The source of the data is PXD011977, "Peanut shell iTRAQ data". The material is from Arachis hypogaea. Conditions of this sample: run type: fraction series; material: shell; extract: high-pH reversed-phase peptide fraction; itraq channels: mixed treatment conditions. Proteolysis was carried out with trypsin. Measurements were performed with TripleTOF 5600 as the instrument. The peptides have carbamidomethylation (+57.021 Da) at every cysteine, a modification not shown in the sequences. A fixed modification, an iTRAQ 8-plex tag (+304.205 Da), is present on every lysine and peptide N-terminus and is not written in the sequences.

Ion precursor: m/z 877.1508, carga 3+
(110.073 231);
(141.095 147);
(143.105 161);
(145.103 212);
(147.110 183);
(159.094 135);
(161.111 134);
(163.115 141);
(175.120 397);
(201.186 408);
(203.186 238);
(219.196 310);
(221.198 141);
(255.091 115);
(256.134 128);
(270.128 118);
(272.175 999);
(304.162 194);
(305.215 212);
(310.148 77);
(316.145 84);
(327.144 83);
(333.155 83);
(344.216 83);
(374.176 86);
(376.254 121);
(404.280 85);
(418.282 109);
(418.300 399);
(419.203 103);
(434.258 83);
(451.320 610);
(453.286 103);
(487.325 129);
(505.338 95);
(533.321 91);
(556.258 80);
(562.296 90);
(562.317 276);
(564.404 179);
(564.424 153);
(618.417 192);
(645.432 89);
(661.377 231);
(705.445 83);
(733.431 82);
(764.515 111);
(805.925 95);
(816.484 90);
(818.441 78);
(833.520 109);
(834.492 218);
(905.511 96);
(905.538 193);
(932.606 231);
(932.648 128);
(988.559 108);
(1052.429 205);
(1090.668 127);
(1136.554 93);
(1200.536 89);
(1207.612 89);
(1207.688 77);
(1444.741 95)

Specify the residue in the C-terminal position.
K (lysine).

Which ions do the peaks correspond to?
y1 (451.320) | y2 (564.404) | y4 (764.515) | y5++ (418.282) | y6 (932.606) | y8 (1090.668) | b1 (418.300) | b2 (505.338) | b3 (618.417) | b4 (705.445) | b5 (834.492) | b6 (905.511) | b2-H2O (487.325) | b5-H2O (816.484) | b7-H2O (988.559) | internal FGQ (333.155) | cleaved tag (305.215)

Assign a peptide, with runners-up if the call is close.
1. ISLSEATSNFGQASPASILK: 90%